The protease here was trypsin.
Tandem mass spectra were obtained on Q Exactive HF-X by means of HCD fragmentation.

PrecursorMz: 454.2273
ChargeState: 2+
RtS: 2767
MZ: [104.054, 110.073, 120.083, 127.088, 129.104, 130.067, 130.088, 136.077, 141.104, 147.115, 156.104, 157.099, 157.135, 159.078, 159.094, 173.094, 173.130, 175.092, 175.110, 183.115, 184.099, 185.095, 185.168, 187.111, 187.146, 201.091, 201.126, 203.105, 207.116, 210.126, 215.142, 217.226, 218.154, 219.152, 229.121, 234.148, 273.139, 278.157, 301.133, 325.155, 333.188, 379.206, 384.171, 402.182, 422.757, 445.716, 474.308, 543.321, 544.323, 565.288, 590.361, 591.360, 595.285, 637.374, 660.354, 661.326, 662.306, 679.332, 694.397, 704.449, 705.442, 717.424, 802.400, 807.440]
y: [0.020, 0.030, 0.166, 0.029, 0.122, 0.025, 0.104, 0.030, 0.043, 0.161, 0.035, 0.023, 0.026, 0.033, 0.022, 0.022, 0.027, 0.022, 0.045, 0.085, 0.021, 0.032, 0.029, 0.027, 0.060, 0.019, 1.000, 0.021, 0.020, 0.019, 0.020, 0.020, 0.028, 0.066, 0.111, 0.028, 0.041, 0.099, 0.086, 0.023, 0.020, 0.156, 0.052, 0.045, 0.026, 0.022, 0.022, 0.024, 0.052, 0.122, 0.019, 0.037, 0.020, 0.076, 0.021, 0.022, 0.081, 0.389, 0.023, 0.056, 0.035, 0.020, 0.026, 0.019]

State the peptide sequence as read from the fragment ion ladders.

The uncharged mass of the precursor at m/z 454.2273 (2+) is 906.440 Da.

y series read C-terminus first; origin at water plus a proton (19.018):
y1 147.115: +128.097 = K
y2 278.157: +131.042 = M
y3 379.206: +101.049 = T
y4 565.288: +186.082 = W
y5 679.332: +114.044 = N
Mass difference, last y ion to MH+: 228.12 = maybe D + L/I, or E + V; order not shown

Sequence with mass gaps: (228.12 Da)NWTMK.

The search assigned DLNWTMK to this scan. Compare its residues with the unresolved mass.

- DL: calculated 228.111, observed 228.12
Whole peptide: calculated 906.427 Da, measured 906.440.

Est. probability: 0.99
Matched peaks: imm M at 104.054, y1-H2O at 129.104, y1-NH3 at 130.088, y1 at 147.115, imm W at 159.094, a2 at 201.126, b2 at 229.121, int(NW-CO) at 273.139, y2 at 278.157, int(NW) at 301.133, b3-H2O at 325.155, y3 at 379.206, int(NWT-H2O) at 384.171, int(NWT) at 402.182, prec-NH3 2+ at 445.716, y4 at 565.288, y5-H2O at 661.326, y5-NH3 at 662.306, y5 at 679.332